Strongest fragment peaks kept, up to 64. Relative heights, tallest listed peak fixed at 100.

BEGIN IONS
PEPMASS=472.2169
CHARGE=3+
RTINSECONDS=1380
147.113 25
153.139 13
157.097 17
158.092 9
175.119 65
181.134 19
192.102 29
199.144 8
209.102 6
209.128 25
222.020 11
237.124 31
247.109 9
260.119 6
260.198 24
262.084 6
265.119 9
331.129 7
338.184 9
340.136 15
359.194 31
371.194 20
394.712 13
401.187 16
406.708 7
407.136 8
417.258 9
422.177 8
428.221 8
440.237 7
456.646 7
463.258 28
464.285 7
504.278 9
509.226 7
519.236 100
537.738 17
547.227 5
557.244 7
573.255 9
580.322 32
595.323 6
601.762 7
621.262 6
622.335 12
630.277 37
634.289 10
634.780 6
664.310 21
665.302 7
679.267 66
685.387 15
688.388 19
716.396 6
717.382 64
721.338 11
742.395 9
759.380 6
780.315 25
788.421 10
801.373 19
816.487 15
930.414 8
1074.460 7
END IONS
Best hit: FGPNEDKEDAHR 0.90
Modifications: none | Theoretical neutral mass: 1413.6273 Da | Mass error: +1.1 ppm | Matched intensity: 8% | Cleavages seen: 3 of 11 | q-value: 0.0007 | Protein match: Prolactin regulatory binding-element protein (732901, Q1HQ78) | Measured neutral mass: 1413.629 Da
Explained peaks:
  158.092 y1-17
  175.119 y1
  557.244 y9^2+
  634.289 y11^2+

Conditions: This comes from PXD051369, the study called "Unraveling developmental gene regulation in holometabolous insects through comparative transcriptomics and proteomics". The sample was sourced from Bombyx mori. Experimental condition: material: whole animal; time: pupa, day 3 post-pupation; stage: pupa. Digestion of the proteins employed trypsin. MS/MS on Orbitrap Exploris 480, fragmentation by HCD.